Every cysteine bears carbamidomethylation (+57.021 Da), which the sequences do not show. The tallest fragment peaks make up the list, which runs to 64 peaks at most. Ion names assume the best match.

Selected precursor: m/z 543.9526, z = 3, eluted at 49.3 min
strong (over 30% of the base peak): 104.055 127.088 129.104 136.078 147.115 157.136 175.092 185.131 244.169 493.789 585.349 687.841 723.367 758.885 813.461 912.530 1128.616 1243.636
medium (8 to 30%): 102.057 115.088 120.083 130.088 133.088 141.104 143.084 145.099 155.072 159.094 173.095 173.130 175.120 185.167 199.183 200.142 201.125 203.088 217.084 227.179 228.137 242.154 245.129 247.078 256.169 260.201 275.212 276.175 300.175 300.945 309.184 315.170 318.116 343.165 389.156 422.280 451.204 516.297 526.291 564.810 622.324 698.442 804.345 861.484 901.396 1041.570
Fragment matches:
ion	m/z
y1	147.12
y2	275.21
y3	422.28
y4	585.35
y5	698.44
y6	813.46
y7	912.53
y8	1041.57
y9	1128.62
y9++	564.81
y10	1243.64
y10++	622.32
y11++	687.84
y12++	723.37
y13++	758.89
b2	185.13
b3	256.17
y1-H2O	129.10
y1-NH3	130.09
a2	157.14
int(AA-CO)	115.09
int(AA)	143.08
int(AM-CO)	175.09
int(AM)	203.09
int(SE)	217.08
int(MD)	247.08
int(FK)	276.18
int(AMD)	318.12
int(AAMD)	389.16
immonium E	102.06
immonium M	104.06
immonium F	120.08
immonium Y	136.08
Peptide call: IAAMDSEVDIYFKK
Chance of being right: 99%
PTMs: none
Theoretical neutral mass: 1628.8120 Da
Mass error: +14.7 ppm
Cleavages seen: 13 of 13
Protein: Phosphate-specific transport system accessory protein PhoU (phoU, A0AAW9K502)
Residues: 149-162
Taxon: Carnobacterium maltaromaticum

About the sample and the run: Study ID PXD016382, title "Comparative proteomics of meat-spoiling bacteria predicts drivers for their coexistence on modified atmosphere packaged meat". Cleaved with trypsin. The instrument was Q Exactive HF-X, and the fragmentation method was HCD.